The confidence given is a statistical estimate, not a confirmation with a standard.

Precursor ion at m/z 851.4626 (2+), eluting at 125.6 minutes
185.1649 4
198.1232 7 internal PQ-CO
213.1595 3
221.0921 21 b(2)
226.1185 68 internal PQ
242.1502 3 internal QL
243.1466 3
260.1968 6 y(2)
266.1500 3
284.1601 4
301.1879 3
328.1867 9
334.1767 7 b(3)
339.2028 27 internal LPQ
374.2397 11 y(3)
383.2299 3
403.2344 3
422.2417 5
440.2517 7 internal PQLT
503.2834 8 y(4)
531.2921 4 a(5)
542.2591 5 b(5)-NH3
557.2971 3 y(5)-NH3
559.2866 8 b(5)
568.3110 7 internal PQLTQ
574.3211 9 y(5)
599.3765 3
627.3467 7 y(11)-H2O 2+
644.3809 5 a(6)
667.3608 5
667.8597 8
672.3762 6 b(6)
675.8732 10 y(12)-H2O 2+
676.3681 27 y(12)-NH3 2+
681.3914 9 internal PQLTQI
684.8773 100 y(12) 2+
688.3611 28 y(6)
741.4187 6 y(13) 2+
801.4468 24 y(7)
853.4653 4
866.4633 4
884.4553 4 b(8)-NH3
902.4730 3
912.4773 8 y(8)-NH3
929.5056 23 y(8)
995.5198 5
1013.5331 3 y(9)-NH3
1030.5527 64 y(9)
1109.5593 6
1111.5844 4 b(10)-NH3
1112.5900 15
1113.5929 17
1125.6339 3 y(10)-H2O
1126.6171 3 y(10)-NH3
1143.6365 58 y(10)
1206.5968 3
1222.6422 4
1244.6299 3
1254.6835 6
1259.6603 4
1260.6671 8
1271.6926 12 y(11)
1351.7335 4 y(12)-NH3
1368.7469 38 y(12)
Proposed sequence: YGLPQLTQINAENIK - 0.99
Molecular formula: C76H124N20O24
Theoretical neutral mass: 1700.9097 Da
Explained intensity: 82%
Backbone bonds with an ion: 12 of 14
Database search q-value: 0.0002
Peptide ends: one end was not made by the enzyme
Order taken from the database: Y1-G2, I14-K15

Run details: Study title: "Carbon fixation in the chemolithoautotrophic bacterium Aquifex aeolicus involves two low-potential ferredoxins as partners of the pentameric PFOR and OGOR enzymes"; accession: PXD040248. Sample origin: Aquifex aeolicus. Experimental condition: strain: VF5; material: cells; medium: SME mineral medium with thiosulfate under H2/CO2; time: late exponential phase; extract: total protein extract (5% SDS), S-Trap digestion. Proteins were cut into peptides with trypsin. Mass spectrometer Q Exactive, fragmentation HCD.